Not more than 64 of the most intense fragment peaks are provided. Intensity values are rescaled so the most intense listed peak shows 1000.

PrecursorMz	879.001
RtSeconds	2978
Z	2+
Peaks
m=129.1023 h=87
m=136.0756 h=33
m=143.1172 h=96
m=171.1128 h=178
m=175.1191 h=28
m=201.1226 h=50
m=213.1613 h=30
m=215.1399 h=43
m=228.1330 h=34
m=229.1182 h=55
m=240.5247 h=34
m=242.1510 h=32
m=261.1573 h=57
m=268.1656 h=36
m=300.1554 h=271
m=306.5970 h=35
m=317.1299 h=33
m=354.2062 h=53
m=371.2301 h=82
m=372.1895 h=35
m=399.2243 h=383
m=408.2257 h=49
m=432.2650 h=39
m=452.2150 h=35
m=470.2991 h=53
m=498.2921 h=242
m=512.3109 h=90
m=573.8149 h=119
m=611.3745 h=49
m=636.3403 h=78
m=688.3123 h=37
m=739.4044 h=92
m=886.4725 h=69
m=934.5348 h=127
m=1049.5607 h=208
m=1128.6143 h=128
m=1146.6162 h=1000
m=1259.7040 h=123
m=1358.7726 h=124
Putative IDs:
1) GLEVVLPN[+0.9840]GKIVEFGGK, 99%
Calculated monoisotopic mass: 1755.9771 Da; Intensity explained: 83%; Bond coverage: 10 of 16; Source protein: Glycolate oxidase, subunit GlcD (ANACAC_01353, B0MCR1); Position in protein: 170-186; Taxon: Anaerostipes caccae; Order not fixed by the main ion series: G1-L2, G9-I11, V12-E13, G15-K17
Explained peaks:
y1-H2O	129.10
a2	143.12
b2	171.11
internal EV-CO	201.12
internal VL	213.16
internal EV	229.12
y3	261.16
b3	300.16
a4	371.23
b4	399.22
y4	408.23
a5	470.30
b5	498.29
y11(2+)	573.81
b6	611.37
y6	636.34
y9	934.53
y10	1049.56
y11-H2O	1128.61
y11	1146.62
y12	1259.70
y13	1358.77

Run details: The study's record names Anaerostipes caccae and Pseudoramibacter alactolyticus. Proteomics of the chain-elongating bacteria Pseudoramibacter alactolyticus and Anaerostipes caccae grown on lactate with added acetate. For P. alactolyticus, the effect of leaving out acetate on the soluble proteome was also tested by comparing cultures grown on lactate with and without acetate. Sample conditions: material: cells; time: mid-exponential phase. Enzyme: trypsin. Note that the data were acquired on Q Exactive with HCD fragmentation.